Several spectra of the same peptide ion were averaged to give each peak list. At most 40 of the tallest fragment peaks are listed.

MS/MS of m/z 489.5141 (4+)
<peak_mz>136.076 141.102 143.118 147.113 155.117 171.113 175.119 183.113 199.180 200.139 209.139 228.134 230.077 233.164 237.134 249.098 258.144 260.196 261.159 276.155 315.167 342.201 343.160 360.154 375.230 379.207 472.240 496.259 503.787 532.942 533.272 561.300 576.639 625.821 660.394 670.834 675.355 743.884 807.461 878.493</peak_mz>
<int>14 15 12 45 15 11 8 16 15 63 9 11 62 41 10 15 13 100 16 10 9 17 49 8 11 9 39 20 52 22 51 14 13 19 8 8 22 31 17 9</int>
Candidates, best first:
  NIIQHVEN[Deamidated]NRFSLLEK (90%)
  NIIQHVENN[Deamidated]RFSLLEK (5%)
These differ only in where the modification sits.
Molecular formula: C86H139N25O27 | Theoretical neutral mass: 1954.0272 Da | Order not fixed by the main ion series: N1-I2, I3-Q4, N9-L14
Fragment annotation (first sequence): 147.113: y1, 200.139: a2, 228.134: b2, 258.144: y2-H2O, 276.155: y2, 379.207: int. IQH, 496.259: y12^3+, 503.787: y8^2+, 561.300: y9^2+, 576.639: y14^3+, 625.821: y10^2+, 675.355: y11^2+, 743.884: y12^2+

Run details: organism=Escherichia coli. Peptide fragmentation: HCD.